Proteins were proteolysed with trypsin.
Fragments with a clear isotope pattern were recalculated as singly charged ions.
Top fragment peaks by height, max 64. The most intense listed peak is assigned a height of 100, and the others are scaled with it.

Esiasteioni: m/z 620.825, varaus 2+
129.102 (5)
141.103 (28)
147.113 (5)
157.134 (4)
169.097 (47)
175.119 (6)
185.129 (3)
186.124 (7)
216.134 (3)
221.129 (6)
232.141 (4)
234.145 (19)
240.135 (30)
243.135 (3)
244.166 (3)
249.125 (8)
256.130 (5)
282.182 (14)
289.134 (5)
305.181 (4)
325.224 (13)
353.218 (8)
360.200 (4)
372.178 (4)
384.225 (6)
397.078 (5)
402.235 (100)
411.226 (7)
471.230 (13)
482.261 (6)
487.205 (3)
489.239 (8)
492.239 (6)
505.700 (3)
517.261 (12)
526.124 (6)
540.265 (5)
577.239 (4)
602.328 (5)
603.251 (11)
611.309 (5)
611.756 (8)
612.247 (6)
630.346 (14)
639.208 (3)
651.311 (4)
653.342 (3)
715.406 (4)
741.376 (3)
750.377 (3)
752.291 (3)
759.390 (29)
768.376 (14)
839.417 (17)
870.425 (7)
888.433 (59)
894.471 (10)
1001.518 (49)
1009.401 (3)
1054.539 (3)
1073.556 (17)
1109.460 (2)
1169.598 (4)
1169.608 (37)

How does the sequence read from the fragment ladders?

The neutral mass of the precursor (m/z 620.825, 2+) is 1239.635 Da.

y ions in order from the C-terminus, measured from water plus a proton (19.018):
y1 147.113: +128.095 = K
y2 234.145: +87.032 = S
y3 305.181: +71.036 = A
y4 402.235: +97.054 = P
y5 517.261: +115.026 = D
y6 630.346: +113.085 = L/I
y7 759.390: +129.044 = E
y8 888.433: +129.043 = E
y9 1001.518: +113.085 = L/I
y11 1169.608: +168.090 = a gap that could be A + P
Remaining mass between the last y ion and MH+: 71.03 = A

b series, N-terminal residue first, counted from a proton (1.007):
b2 169.097: +168.090 = a gap that could be A + P
b3 240.135: +71.038 = A
b4 353.218: +113.083 = L/I
b5 482.261: +129.043 = E
b6 611.309: +129.048 = E
b8 839.417: +228.108 = a gap that could be D + L/I, or E + V, or M + P

b 169.097 plus y 1169.608 differs from the neutral mass plus two protons by 97.05 = P

The match is the peptide APALEELDPASK. Its calculated mass is 1239.635 Da. The masses do not tell L from I, so that choice is not read from the ladders.

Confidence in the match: near certain
Ion assignments:
y4 402.235
y8 888.433
y9 1001.518
b2 169.097
y11 1169.608
b3 240.135
y7 759.390
a2 141.103
y2 234.145
b8 839.417
y6 630.346
internal-PAL 282.182
a4 325.224
y5 517.261
b4 353.218
internal-PALE 411.226
y8-H2O 870.425
b5 482.261
y4-H2O 384.225
internal-PAS 256.130
y1 147.113
b6 611.309
y1-H2O 129.102
internal-PALEE 540.265
internal-AL-CO 157.134
internal-LEE 372.178
y3 305.181
internal-AL 185.129
y2-H2O 216.134
internal-LE 243.135
y7-H2O 741.376
internal-EELD 487.205
y10-H2O 1054.539